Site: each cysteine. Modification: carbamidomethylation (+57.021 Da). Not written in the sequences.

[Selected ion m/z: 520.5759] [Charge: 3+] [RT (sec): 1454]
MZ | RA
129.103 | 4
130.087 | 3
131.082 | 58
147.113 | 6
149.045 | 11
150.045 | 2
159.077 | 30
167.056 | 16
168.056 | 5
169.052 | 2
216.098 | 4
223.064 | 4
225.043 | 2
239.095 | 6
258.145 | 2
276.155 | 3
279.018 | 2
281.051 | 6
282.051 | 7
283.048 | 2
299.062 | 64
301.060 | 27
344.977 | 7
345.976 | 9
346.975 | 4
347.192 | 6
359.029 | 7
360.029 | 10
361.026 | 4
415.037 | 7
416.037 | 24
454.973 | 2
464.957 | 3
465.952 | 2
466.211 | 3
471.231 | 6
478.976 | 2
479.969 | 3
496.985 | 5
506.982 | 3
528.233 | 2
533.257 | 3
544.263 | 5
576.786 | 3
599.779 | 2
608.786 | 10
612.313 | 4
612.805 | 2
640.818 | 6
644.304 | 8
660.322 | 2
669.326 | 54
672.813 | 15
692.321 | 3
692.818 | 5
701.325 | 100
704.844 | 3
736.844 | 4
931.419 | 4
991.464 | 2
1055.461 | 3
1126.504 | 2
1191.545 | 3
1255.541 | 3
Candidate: SAGGAERPGPM[Oxidation]GEAEK
Reliability: confident, 99%
Elemental formula: C62H102N20O25S | Mass error: +0.8 ppm | Matched intensity: 55% | Bond coverage: 11 of 15 | From protein: DNA-binding protein RFX5 (RFX5, P48382)
Ions assigned: {"701.325": "y14^2", "131.082": "a2", "669.326": "y14-64^2", "159.077": "b2", "672.813": "y13^2", "608.786": "y11^2", "644.304": "y12^2", "640.818": "y13-64^2", "347.192": "y3", "147.113": "y1", "544.263": "y10^2", "692.818": "y14-17^2", "736.844": "y15^2", "216.098": "b3", "129.103": "y1-18", "931.419": "y9", "704.844": "y15-64^2", "130.087": "y1-17", "466.211": "y9^2", "692.321": "y14-18^2", "576.786": "y11-64^2", "533.257": "y5", "276.155": "y2", "599.779": "y11-18^2", "258.145": "y2-18"}

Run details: In terms of species, the sample is from Homo sapiens. MS/MS fragmentation: HCD.